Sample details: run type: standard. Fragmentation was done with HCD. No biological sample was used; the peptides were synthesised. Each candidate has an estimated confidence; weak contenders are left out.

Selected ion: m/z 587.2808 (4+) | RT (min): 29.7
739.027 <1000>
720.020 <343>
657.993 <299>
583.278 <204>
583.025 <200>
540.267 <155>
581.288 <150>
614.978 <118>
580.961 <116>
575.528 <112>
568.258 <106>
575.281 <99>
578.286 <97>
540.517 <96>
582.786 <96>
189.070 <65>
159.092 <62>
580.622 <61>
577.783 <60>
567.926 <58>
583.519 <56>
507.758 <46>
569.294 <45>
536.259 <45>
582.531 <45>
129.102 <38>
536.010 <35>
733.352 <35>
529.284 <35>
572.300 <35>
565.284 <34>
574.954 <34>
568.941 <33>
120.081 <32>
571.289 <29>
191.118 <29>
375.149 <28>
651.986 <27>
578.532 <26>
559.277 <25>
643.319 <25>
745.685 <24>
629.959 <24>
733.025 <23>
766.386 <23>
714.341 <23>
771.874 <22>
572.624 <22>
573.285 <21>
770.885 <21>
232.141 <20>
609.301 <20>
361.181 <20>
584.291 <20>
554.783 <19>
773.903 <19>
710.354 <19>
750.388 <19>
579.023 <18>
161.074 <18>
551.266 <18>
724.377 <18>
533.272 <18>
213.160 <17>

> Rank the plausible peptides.
MGWEQETQKSRPWNQVEGR
ID confidence: probable, 95%

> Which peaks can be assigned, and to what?
ion	m/z
immonium W	159.09
a2	161.07
b2	189.07
y2	232.14
y3	361.18
b3	375.15
y13+++	529.28
y17++++	540.27
y17++++ isotope	540.52
y14+++	572.30
p-H2O++++	582.79
p-NH3++++	583.03
p-NH3++++ isotope	583.28
y15+++	614.98
y16+++	657.99
y17+++	720.02
y18+++	739.03